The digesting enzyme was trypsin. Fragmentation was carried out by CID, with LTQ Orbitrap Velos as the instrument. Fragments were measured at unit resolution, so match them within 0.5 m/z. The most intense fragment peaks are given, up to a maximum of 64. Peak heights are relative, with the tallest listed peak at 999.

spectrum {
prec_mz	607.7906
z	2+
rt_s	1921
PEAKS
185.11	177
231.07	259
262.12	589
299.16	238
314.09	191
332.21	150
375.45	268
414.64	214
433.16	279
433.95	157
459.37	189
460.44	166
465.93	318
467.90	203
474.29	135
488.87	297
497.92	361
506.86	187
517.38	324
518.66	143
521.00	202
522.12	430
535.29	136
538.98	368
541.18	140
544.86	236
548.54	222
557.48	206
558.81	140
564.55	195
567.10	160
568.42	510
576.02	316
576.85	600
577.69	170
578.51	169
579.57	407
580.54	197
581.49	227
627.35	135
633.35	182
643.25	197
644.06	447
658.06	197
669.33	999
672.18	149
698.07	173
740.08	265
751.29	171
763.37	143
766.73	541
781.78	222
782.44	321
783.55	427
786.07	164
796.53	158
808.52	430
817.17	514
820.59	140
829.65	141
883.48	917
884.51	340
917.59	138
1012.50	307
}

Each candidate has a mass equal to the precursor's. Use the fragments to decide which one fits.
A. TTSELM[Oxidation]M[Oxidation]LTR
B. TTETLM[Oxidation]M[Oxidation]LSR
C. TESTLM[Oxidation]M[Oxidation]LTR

B, sequence TTETLM[Oxidation]M[Oxidation]LSR. Count the b and y ions that match: 4 for A, 11 for B and 3 for C.

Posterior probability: 99%
Identified fragments:
262.12,y2
669.33,y5
782.44,y6
883.48,y7
1012.50,y8
506.86,y8++
557.48,y9++
332.21,b3
433.16,b4
185.11,b2-H2O
314.09,b3-H2O
884.51,y7 iso1